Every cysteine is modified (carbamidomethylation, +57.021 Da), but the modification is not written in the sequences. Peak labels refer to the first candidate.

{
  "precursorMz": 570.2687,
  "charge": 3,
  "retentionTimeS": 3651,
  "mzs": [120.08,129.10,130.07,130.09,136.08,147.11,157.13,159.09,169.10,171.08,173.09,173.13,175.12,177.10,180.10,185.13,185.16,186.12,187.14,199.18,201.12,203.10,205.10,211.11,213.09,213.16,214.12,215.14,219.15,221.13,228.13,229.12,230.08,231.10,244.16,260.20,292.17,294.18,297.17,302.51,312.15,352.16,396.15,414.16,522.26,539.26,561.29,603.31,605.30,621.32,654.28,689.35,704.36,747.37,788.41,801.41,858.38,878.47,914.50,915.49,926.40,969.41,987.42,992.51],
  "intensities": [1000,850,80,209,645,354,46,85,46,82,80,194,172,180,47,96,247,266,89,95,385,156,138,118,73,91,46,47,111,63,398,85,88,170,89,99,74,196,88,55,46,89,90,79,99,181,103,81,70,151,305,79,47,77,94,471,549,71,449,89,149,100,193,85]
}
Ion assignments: 147.11 y1+ | 294.18 y2+ | 539.26 y4+ | 858.38 y7+ | 987.42 y8+ | 292.17 b2+ | 211.11 b3++ | 522.26 b4+ | 621.32 b5+ | 129.10 y1-H2O+ | 130.09 y1-NH3+ | 969.41 y8-H2O+ | 603.31 b5-H2O+ | 704.36 b6-H2O+ | 120.08 Imm-F | 136.08 Imm-Y
Putative peptide: YKETVTEGFDNMFK
Confidence: 99%
PTMs: none; Formula: C77H113N17O25S; Theoretical neutral mass: 1707.7814 Da; Precursor error: +1.7 ppm; Explained intensity: 43%; Protein's organism: Nasonia vitripennis; Precursor neutral mass: 1707.784 Da; Order taken from the database: Y1-K2, G8-D10, N11-M12

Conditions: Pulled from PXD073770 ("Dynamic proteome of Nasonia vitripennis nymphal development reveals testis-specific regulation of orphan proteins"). This sample is of Nasonia vitripennis origin. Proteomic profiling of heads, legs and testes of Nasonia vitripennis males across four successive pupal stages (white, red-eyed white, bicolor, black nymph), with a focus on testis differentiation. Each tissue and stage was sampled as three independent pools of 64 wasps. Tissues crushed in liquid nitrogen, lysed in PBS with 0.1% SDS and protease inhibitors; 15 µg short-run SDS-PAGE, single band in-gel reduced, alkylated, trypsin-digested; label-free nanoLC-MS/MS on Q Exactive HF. The protease used was trypsin. Mass spectrometer used: Q Exactive HF.